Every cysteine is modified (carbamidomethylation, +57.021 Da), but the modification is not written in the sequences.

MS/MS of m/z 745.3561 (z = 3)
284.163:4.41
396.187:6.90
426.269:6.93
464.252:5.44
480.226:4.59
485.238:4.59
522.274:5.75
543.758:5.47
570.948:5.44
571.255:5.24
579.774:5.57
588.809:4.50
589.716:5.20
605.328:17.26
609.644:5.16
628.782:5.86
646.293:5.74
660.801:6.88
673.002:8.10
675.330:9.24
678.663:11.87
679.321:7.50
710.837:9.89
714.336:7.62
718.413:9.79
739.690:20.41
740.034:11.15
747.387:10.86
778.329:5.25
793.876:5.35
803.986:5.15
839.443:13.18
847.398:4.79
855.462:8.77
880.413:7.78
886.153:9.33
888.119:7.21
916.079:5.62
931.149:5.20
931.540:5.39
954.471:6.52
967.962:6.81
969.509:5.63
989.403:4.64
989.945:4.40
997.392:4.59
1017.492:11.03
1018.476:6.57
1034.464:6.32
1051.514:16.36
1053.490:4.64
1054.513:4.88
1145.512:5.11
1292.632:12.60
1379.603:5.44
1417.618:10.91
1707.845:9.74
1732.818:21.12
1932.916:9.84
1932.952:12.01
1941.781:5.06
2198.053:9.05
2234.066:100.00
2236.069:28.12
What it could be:
#1 EATSLFNKDDEEHLLETSR (0.90)
Explained intensity: 35% | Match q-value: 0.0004 | Source protein: Testis development-related protein (Tdrp, Q8C5P7) | Species: Mus musculus
Labelled peaks:
605.33: y5
678.66: y17³⁺
718.41: y6
739.69: precursor-NH3³⁺
855.46: y7
1017.49: y17²⁺
1379.60: b12
1732.82: y14
1932.92: y16
2234.07: precursor

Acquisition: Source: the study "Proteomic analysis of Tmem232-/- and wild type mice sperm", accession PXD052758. Taxon: Mus musculus. Sample details: material: sperm from caudal epididymis; time: 8 weeks old; multiplexed genotypes: Tmem232 knockout and wild type. The digesting enzyme was trypsin. What were the spectra measured on? timsTOF Pro. Fragments with a clear isotope pattern were recalculated as singly charged ions.